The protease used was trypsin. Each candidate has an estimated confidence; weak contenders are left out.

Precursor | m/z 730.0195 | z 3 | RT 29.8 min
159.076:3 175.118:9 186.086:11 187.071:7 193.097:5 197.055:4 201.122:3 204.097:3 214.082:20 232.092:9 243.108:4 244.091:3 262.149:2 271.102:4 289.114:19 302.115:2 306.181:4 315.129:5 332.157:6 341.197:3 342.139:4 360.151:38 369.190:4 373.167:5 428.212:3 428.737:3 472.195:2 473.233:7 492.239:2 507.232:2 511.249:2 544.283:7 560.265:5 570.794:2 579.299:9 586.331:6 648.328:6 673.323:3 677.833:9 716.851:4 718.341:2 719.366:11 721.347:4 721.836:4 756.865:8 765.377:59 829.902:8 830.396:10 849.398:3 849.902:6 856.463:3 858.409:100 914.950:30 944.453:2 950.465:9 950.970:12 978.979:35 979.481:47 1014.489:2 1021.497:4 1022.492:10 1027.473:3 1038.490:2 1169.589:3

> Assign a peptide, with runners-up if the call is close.
* [Carbamidomethyl]-SSGAIGEPSC[Carbamidomethyl]SIENRPINSR	90%

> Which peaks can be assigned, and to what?
y1 175.118
y2 262.149
y5 586.331
y7 856.463
y7^2 428.737
y12^2 716.851
y13^2 765.377
y14^2 829.902
y15^2 858.409
y16^2 914.950
y17^2 950.465
y18^2 978.979
y19^2 1022.492
b2 232.092
b3 289.114
b4 360.151
b5 473.233
y13-NH3^2 756.865
y15-H2O^2 849.398
y15-NH3^2 849.902
b2-H2O 214.082
b3-H2O 271.102
b4-H2O 342.139
a2 204.097
a4 332.157
int. GE-CO 159.076
int. GE 187.071
int. SI 201.122
int. EN 244.091
y17^2+i 950.970
y18^2+i 979.481

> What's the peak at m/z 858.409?
The peak at m/z 858.409 comes from y15^2, that is, the last 15 residues (GEPSCSIENRPINSR), charge 2+.

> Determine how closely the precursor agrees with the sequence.
Computed m/z 730.0186, giving +1.3 ppm error.

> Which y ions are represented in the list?
y1, y2, y5, y7, y12, y13, y14, y15, y16, y17, y18 and y19.